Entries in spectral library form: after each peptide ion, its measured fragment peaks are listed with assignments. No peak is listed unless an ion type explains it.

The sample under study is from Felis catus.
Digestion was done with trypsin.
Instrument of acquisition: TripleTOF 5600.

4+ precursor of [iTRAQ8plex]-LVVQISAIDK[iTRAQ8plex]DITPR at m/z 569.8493
• 175.1215: 9.8 = y1
• 228.1365: 10.7 = internal VQ
• 255.1460: 14.8 = y2-NH3
• 272.1726: 13.1 = y2
• 305.2148: 18.0 = intact tag
• 373.2210: 9.0 = y3
• 390.3061: 11.5 = a1
• 418.2940: 81.9 = b1
• 486.2953: 13.9 = y4
• 489.3637: 14.8 = a2
• 517.3672: 100.0 = b2
• 588.4282: 4.9 = a3
• 616.4413: 27.2 = b3
• 666.8889: 5.7 = y9++
• 710.4141: 13.4 = y10++
• 716.4973: 8.2 = a4
• 744.4891: 33.8 = b4
• 1033.6176: 7.4 = y6
• 1148.6610: 6.6 = y7
• 1261.7336: 4.3 = y8
• 1532.9060: 19.3 = y11
• 1660.9722: 6.0 = y12
P(correct): 99%

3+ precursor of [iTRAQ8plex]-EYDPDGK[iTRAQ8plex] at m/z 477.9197
• 136.0754: 69.6 = immonium Y
• 305.2102: 25.0 = intact tag
• 328.1121: 12.5 = internal DPD
• 434.2512: 100.0 = b1
• 451.3224: 26.1 = y1
• 508.3405: 54.2 = y2
• 569.3157: 12.5 = a2
• 597.3138: 32.5 = b2
• 623.3724: 54.2 = y3
• 712.3361: 75.2 = b3
• 720.4152: 14.7 = y4
P(correct): 99%

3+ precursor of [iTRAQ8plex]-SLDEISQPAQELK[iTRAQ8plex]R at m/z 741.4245
• 175.1203: 24.2 = y1
• 305.2137: 24.8 = intact tag
• 392.2489: 30.8 = b1
• 477.3344: 13.8 = a2
• 487.3224: 8.8 = b2-H2O
• 505.3357: 13.2 = b2
• 620.3577: 100.0 = b3
• 720.5091: 15.0 = y3
• 721.4025: 30.8 = a4
• 737.4412: 9.4 = y10++
• 749.3918: 72.6 = b4
• 834.4946: 18.3 = a5
• 849.5510: 11.1 = y4
• 862.4879: 34.2 = b5
• 931.5084: 17.6 = b6-H2O
• 949.5197: 22.6 = b6
• 960.5925: 17.6 = y5-NH3
• 977.6097: 13.2 = y5
• 1048.6370: 15.4 = y6
• 1145.7000: 42.4 = y7
• 1273.7417: 13.2 = y8
• 1343.7609: 13.2 = y9-NH3
• 1360.7998: 13.3 = y9
• 1361.8037: 16.0 = y9 M+1
P(correct): 99%